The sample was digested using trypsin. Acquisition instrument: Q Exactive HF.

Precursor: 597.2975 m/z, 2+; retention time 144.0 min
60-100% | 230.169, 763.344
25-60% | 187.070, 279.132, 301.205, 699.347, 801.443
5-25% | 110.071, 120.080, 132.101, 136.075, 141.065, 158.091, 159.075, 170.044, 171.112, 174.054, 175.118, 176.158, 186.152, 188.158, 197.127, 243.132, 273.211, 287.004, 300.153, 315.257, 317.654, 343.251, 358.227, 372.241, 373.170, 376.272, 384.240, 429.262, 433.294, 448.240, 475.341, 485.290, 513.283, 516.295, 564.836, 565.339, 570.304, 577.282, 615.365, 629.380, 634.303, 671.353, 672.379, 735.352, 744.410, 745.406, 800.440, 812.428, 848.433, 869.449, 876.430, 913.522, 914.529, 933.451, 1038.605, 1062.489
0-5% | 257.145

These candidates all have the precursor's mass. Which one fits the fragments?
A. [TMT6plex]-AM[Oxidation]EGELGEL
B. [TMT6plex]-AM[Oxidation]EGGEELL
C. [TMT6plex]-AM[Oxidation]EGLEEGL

[TMT6plex]-AM[Oxidation]EGELGEL, choice A. Matched ions (b and y): 9 for A, 6 for B and 7 for C.

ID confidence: secure, 99%
Matched peaks: 132.10 = y1, 301.21 = b1, 448.24 = b2, 577.28 = b3, 634.30 = b4, 763.34 = b5, 876.43 = b6, 933.45 = b7, 1062.49 = b8, 243.13 = y2-H2O, 300.15 = y3-H2O, 384.24 = b2-CH4SO, 513.28 = b3-CH4SO, 570.30 = b4-CH4SO, 699.35 = b5-CH4SO, 812.43 = b6-CH4SO, 869.45 = b7-CH4SO, 273.21 = a1, 735.35 = a5, 848.43 = a6, 230.17 = cleaved tag